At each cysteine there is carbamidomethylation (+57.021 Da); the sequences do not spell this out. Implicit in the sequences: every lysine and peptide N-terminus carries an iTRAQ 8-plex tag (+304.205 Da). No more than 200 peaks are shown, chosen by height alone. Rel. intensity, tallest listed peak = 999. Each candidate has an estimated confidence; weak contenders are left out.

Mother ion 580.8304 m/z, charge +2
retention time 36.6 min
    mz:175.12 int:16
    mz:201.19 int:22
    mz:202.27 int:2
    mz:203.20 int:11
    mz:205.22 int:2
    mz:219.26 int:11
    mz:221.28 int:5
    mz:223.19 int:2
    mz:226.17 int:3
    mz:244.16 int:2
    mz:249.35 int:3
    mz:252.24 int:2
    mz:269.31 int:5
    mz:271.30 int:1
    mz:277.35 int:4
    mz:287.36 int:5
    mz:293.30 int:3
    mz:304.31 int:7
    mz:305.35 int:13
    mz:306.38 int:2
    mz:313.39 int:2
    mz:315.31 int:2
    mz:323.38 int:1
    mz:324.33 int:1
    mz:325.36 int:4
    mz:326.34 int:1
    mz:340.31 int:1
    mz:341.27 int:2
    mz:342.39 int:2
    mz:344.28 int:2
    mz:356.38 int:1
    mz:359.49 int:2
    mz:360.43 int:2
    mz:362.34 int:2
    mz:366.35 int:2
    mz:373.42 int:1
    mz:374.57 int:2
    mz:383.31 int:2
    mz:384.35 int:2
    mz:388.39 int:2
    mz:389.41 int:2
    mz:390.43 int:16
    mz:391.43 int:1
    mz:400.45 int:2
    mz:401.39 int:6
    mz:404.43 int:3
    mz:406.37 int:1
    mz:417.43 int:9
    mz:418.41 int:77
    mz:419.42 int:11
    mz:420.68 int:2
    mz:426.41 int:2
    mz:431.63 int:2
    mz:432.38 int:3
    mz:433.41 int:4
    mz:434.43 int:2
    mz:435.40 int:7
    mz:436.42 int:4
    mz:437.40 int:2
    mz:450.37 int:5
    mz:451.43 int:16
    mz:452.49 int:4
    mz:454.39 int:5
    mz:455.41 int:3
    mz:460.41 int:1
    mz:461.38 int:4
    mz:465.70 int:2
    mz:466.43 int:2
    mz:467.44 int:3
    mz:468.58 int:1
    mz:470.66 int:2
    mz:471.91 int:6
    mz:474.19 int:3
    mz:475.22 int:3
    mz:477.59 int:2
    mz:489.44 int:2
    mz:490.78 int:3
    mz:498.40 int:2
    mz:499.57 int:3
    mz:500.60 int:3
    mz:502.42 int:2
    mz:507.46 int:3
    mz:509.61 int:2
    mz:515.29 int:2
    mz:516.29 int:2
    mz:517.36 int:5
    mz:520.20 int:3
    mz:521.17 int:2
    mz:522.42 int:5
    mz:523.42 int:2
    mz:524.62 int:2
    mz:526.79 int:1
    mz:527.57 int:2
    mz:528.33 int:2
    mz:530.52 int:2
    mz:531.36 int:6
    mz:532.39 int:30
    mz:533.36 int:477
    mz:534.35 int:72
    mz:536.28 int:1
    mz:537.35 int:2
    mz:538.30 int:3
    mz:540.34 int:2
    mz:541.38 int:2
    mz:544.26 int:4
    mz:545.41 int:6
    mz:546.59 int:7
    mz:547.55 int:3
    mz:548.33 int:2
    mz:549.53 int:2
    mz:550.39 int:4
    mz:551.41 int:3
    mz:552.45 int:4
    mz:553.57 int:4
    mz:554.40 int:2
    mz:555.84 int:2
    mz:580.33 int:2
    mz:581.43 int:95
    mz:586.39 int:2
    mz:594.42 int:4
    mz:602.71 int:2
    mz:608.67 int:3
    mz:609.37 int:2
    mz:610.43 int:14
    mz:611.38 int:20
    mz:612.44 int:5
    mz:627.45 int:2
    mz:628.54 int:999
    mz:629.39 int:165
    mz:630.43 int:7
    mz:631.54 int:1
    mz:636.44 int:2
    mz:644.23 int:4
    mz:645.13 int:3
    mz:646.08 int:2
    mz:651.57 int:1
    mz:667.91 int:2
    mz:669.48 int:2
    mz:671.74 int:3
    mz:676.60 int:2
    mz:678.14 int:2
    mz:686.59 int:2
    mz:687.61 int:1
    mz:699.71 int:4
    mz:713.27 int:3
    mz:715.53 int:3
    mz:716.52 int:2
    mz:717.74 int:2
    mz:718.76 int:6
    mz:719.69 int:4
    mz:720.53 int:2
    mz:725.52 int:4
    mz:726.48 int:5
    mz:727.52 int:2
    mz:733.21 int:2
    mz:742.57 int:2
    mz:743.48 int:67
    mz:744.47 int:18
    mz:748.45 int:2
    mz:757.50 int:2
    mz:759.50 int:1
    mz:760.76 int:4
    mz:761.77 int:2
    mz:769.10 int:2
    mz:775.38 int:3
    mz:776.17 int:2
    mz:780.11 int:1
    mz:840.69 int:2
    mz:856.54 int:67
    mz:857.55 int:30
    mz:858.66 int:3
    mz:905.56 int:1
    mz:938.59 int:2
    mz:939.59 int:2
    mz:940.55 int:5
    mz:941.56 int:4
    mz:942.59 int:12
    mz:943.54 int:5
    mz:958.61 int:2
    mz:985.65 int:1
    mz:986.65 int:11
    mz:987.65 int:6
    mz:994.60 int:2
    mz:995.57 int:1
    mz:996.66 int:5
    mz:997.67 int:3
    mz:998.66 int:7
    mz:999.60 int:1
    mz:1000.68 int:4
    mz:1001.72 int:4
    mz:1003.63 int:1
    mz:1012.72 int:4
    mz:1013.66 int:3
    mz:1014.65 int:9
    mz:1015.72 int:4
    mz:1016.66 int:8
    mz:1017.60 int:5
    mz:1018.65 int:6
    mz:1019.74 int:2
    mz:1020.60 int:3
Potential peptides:
- IDPINER, probability 98%
Cleavages seen: 1 of 6 | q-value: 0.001 | From protein: Ataxin-3 (Atxn3, O35815) | Location: 104-110 | Observed mass: 1159.646 Da | Order taken from the database: I1-D2, P3-R7
Explained peaks: b2 = 533.36, b2 M+1 = 534.35, y5-NH3 = 611.38, y5-NH3 M+1 = 612.44, y5 = 628.54, y5 M+1 = 629.39

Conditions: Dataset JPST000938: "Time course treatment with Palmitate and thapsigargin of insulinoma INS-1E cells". The specimen is from Rattus rattus. Sample details: material: INS-1E insulinoma cells; strain: INS-1E. The protease used was trypsin. The spectra come from LTQ Orbitrap Velos, and fragmentation was by CID. Fragment masses are of low resolution, good to about 0.5 m/z.